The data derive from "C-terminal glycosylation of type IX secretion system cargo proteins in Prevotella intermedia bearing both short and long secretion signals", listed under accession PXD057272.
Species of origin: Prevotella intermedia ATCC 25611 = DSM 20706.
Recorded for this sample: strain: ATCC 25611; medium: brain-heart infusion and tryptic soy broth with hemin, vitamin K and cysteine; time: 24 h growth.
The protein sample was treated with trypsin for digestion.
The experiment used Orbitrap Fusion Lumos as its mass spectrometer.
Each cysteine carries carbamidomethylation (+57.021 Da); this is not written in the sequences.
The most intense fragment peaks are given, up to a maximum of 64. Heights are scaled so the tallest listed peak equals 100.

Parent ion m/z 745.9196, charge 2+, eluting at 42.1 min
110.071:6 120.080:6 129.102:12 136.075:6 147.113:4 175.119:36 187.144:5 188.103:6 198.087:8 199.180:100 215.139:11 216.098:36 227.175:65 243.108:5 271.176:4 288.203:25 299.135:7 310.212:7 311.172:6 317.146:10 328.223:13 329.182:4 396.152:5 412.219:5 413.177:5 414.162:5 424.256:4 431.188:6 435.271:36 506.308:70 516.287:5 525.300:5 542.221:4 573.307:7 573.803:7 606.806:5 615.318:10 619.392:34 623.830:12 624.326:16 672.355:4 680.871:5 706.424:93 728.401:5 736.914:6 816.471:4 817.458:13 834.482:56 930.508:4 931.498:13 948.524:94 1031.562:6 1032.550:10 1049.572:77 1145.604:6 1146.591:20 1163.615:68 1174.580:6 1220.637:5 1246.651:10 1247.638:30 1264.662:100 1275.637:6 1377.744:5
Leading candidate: LLTNTNQSIAFLR
Match confidence: 0.99
Elemental formula: C66H111N19O20
Theoretical neutral mass: 1489.8253 Da
Precursor error: -0.4 ppm
Intensity explained: 92%
Cleavages seen: 12 of 12
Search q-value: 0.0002
Measured neutral mass: 1489.825 Da
Order not shown by the fragments: none
Interpreted peaks: 175.119 is y1+, 288.203 is y2+, 435.271 is y3+, 506.308 is y4+, 619.392 is y5+, 706.424 is y6+, 834.482 is y7+, 948.524 is y8+, 1049.572 is y9+, 1163.615 is y10+, 1264.662 is y11+, 1377.744 is y12+, 227.175 is b2+, 328.223 is b3+, 271.176 is y2-NH3+, 816.471 is y7-H2O+, 817.458 is y7-NH3+, 930.508 is y8-H2O+, 931.498 is y8-NH3+, 1031.562 is y9-H2O+, 1032.550 is y9-NH3+, 516.287 is y9-H2O++, 1145.604 is y10-H2O+, 1146.591 is y10-NH3+, 573.307 is y10-H2O++, 573.803 is y10-NH3++, 1246.651 is y11-H2O+, 1247.638 is y11-NH3+, 623.830 is y11-H2O++, 624.326 is y11-NH3++, 310.212 is b3-H2O+, 424.256 is b4-H2O+, 199.180 is a2+, 736.914 is precursor-H2O++, 187.144 is int LT-CO, 188.103 is int TN-CO, 198.087 is int TN-H2O, 215.139 is int LT, 216.098 is int TN, 243.108 is int NQ, 299.135 is int TNT-H2O, 311.172 is int LTN-H2O, 317.146 is int TNT, 329.182 is int LTN, 431.188 is int TNTN, 120.080 is imm. F